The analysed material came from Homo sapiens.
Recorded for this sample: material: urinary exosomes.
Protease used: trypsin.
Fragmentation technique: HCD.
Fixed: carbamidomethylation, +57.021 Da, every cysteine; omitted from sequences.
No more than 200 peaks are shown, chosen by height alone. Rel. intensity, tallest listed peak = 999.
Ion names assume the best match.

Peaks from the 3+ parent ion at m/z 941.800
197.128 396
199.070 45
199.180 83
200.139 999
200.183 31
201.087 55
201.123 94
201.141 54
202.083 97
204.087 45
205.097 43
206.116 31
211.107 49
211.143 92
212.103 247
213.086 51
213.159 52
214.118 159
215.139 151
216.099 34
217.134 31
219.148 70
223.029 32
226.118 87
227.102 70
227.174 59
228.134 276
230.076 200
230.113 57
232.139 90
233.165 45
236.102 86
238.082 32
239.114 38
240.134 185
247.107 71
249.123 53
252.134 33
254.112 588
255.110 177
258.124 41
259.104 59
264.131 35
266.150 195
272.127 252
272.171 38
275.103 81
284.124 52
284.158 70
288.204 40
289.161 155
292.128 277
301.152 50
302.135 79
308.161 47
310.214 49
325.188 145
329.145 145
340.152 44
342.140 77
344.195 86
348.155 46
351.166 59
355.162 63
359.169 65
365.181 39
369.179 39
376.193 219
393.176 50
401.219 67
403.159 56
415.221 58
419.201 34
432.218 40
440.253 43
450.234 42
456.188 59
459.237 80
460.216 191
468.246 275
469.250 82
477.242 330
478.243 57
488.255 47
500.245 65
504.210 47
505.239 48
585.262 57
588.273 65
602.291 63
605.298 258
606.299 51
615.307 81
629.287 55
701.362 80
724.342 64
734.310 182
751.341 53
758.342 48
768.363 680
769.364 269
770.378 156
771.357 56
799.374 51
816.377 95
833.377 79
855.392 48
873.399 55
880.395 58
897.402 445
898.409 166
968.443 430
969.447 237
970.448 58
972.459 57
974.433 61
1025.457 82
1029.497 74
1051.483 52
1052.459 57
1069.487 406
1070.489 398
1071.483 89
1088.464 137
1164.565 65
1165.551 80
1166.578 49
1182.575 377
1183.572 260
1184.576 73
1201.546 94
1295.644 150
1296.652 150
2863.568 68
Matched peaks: 289.161: y(2), 376.193: y(3), 477.242: y(4), 605.298: y(5), 768.363: y(6), 897.402: y(7), 968.443: y(8), 1069.487: y(9), 1182.575: y(10), 1295.644: y(11), 228.134: b(2), 325.188: b(3), 359.169: y(3)-NH3, 460.216: y(4)-NH3, 588.273: y(5)-NH3, 751.341: y(6)-NH3, 1051.483: y(9)-H2O, 1052.459: y(9)-NH3, 1164.565: y(10)-H2O, 1165.551: y(10)-NH3, 211.107: b(2)-NH3, 308.161: b(3)-NH3, 200.139: a(2), 197.128: internal-PV, 199.180: internal-LL-CO, 201.087: internal-AE, 202.083: internal-SN, 205.097: internal-FG, 211.143: internal-LP, 212.103: internal-QT-H2O, 213.159: internal-VL, 214.118: internal-NV, 215.139: internal-LT, 227.174: internal-LL, 230.076: internal-DN, 230.113: internal-QT, 259.104: internal-GSN, 266.150: internal-SPV-H2O, 284.124: internal-TAE-H2O, 284.158: internal-SPV, 292.128: internal-YQ, 301.152: internal-SNV, 302.135: internal-TAE, 329.145: internal-NVD, 344.195: internal-PVF, 393.176: internal-YQT, 401.219: internal-PVFG, 415.221: internal-LTAE, 468.246: internal-PSSPV, 602.291: internal-PVFGSN, 200.183: internal-LL-CO isotope, 469.250: internal-PSSPV isotope, 478.243: y(4) isotope, 606.299: y(5) isotope, 769.364: y(6) isotope, 898.409: y(7) isotope, 969.447: y(8) isotope, 970.448: y(8) 2nd isotope, 1070.489: y(9) isotope, 1071.483: y(9) 2nd isotope, 1183.572: y(10) isotope, 1184.576: y(10) 2nd isotope, 1296.652: y(11) isotope
Peptide candidates:
- NLPSSPVFGSNVDNVLLTAEYQTSNR selected as M+1 [45%]
- NLPSSPVFGSN(deam)VDNVLLTAEYQTSNR [20%]
- NLPSSPVFGSNVDN(deam)VLLTAEYQTSNR [20%]
Protein: Maltase-glucoamylase (MGAM, O43451) | Position in protein: 157-182 | Protein's organism: Homo sapiens | Neutral mass: 2822.378 Da (M+1 peak)